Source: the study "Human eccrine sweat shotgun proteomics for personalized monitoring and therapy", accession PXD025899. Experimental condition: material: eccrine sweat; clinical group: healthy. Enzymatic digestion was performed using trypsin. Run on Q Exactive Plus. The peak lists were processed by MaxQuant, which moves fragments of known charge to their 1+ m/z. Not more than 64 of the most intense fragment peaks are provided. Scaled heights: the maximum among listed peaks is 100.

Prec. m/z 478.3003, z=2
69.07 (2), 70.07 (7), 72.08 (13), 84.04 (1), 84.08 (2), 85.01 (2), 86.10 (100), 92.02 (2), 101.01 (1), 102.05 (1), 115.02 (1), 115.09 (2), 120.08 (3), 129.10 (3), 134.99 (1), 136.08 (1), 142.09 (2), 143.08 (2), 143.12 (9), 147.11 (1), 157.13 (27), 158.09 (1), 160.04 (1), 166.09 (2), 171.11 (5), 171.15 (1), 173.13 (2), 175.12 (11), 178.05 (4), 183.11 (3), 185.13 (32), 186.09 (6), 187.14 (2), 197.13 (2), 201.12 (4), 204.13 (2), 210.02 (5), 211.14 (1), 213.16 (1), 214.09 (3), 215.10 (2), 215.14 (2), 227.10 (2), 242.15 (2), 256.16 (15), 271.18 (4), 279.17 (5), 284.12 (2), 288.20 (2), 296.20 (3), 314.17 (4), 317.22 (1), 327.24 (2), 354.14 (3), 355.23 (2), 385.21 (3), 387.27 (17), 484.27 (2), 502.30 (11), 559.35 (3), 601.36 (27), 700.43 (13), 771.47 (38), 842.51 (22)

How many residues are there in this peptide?
It has 9 residues.

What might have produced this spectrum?
- IAAVVDVIR	confident, 99%

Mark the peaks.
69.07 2 unknown
70.07 7 unknown
72.08 13 imm(V)
84.04 1 unknown
84.08 2 unknown
85.01 2 unknown
86.10 100 imm(L/I)
92.02 2 unknown
101.01 1 unknown
102.05 1 unknown
115.02 1 unknown
115.09 2 internal-AA-CO
120.08 3 unknown
129.10 3 unknown
134.99 1 unknown
136.08 1 unknown
142.09 2 unknown
143.08 2 internal-AA
143.12 9 internal-AV-CO
147.11 1 unknown
157.13 27 a2
158.09 1 y1-NH3
160.04 1 unknown
166.09 2 unknown
171.11 5 internal-AV
171.15 1 unknown
173.13 2 unknown
175.12 11 y1
178.05 4 unknown
183.11 3 unknown
185.13 32 b2
186.09 6 unknown
187.14 2 unknown
197.13 2 unknown
201.12 4 unknown
204.13 2 unknown
210.02 5 unknown
211.14 1 unknown
213.16 1 internal-VI
214.09 3 unknown
215.10 2 internal-VD
215.14 2 unknown
227.10 2 unknown
242.15 2 internal-AAV
256.16 15 b3
271.18 4 y2-NH3
279.17 5 unknown
284.12 2 unknown
288.20 2 y2
296.20 3 unknown
314.17 4 internal-VVD
317.22 1 unknown
327.24 2 a4
354.14 3 unknown
355.23 2 b4
385.21 3 internal-AVVD
387.27 17 y3
484.27 2 unknown
502.30 11 y4
559.35 3 unknown
601.36 27 y5
700.43 13 y6
771.47 38 y7
842.51 22 y8

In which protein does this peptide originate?
Prolactin-inducible protein (PIP, P12273), residues 110 to 118.

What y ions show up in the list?
y1, y2, y3, y4, y5, y6, y7 and y8.

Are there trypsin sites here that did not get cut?
None.